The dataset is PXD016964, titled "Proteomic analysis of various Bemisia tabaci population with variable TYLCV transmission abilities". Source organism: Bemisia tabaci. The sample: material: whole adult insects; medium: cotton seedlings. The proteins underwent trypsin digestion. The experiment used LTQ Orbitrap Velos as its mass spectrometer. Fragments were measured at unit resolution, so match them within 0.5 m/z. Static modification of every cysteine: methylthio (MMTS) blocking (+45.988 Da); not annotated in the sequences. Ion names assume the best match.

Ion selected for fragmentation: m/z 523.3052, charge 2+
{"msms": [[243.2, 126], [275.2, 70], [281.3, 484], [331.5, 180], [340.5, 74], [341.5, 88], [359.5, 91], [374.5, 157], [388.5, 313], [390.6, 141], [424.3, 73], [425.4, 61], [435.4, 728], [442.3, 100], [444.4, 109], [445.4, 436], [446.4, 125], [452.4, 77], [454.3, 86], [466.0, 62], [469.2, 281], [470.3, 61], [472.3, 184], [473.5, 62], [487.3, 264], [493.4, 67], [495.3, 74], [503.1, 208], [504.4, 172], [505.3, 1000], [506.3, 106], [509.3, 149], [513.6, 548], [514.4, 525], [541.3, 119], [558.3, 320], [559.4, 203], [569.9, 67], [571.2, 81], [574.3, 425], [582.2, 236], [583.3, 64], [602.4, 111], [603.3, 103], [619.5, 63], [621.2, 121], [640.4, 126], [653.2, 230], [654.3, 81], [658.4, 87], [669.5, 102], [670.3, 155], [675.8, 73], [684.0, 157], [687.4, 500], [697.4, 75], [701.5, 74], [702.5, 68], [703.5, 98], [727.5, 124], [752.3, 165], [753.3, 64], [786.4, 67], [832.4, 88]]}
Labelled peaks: p-H2O²⁺ (514.4); y7 (687.4); y6 (574.3); y4 (388.5); y5 (487.3); b5 (472.3); b7-H2O (640.4); b6-H2O (541.3); y9²⁺ or a5 (444.4); b7 (658.4); b5-H2O (454.3); b8-H2O (697.4); y8 (786.4)
Plausible peptides: {"ASTVLSVGGVR": 0.99}
Precursor error: +3.0 ppm
Intensity explained: 25%
Bond coverage: 5 of 10
Protein match: FAD-dependent oxidoreductase domain-containing protein 1 (BEMITA_LOCUS8405, A0A9P0ADS9)
Order not shown by the fragments: A1-T3, G8-R11